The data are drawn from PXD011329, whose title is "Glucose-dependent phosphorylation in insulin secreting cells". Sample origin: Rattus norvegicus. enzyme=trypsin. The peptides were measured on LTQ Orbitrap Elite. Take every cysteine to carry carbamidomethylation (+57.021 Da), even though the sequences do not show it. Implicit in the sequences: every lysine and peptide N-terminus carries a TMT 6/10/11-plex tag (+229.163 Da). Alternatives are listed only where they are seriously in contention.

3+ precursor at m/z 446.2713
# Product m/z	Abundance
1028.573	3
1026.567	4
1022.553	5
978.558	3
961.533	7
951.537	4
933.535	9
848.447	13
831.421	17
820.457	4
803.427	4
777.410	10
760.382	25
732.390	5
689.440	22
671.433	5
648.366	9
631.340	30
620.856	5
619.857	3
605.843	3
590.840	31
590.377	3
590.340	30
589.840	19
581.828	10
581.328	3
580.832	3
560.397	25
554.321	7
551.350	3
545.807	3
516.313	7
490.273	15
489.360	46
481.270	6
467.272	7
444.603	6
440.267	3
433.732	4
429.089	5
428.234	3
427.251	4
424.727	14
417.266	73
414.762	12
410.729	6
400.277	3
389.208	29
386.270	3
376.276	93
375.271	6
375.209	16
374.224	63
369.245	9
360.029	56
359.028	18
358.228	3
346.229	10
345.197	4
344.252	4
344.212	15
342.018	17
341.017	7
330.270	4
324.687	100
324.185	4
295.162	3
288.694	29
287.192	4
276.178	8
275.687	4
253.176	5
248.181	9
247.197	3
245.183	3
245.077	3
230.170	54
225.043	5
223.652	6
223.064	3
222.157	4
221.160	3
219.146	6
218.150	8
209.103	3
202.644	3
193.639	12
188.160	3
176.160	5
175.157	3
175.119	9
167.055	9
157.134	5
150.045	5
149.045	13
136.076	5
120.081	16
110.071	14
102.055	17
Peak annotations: 102.055 = imm E; 120.081 = imm F; 193.639 = b1++; 230.170 = whole tag; 245.077 = internal DE; 245.183 = y2++; 324.687 = b3++; 376.276 = y1; 386.270 = b1; 389.208 = b4++; 424.727 = b5++; 440.267 = prec-H2O+++; 481.270 = b6++; 489.360 = y2; 516.313 = b2-NH3; 560.397 = y3; 631.340 = b3-NH3; 648.366 = b3; 671.433 = y4-H2O; 689.440 = y4; 760.382 = b4-NH3; 777.410 = b4; 820.457 = a5; 831.421 = b5-NH3; 848.447 = b5; 933.535 = a6; 951.537 = y6; 961.533 = b6
Peptide: RFDEAIK
Probability: 0.99
Modified residues: only the fixed ones
Precursor error: +0.3 ppm
Bonds covered: 5 of 6
Observed mass: 1335.792 Da